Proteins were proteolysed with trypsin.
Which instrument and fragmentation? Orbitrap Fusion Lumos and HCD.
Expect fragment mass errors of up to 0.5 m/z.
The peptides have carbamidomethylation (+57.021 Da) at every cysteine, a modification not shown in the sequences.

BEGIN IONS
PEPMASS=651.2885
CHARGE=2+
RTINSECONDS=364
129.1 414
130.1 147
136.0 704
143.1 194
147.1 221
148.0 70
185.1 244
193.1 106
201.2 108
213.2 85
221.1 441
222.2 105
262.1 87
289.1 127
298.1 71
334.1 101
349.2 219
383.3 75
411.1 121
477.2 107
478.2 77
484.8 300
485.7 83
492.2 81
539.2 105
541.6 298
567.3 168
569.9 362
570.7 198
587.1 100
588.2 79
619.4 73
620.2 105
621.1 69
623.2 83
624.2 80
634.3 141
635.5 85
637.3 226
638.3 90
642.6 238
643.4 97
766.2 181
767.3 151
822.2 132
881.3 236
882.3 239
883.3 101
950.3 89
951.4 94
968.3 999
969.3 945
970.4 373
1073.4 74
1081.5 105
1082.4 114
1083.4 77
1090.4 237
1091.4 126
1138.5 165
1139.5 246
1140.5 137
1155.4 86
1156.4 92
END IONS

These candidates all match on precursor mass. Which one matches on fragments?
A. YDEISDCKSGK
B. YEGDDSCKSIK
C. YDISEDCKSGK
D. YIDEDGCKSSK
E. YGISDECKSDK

E: YGISDECKSDK. Series b and y, matched ions: 5 for A, 7 for B, 5 for C, 5 for D and 17 for E.

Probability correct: 99%
Marked peaks:
- y8+, 968.3
- b2+, 221.1
- y1-H2O+, 129.1
- y10++, 569.9
- y8++, 484.8
- y7+, 881.3
- y5+, 637.3
- y1+, 147.1
- y3+, 349.2
- y6+, 766.2
- y10+, 1138.5
- y4+ or b8++, 477.2
- a2+, 193.1
- y9+, 1081.5
- y5-NH3+, 620.2
- b3+, 334.1
- y8-NH3+, 951.4
- y5+ isotope, 638.3
- y2+, 262.1
- b10+, 1155.4
- y5-H2O+, 619.4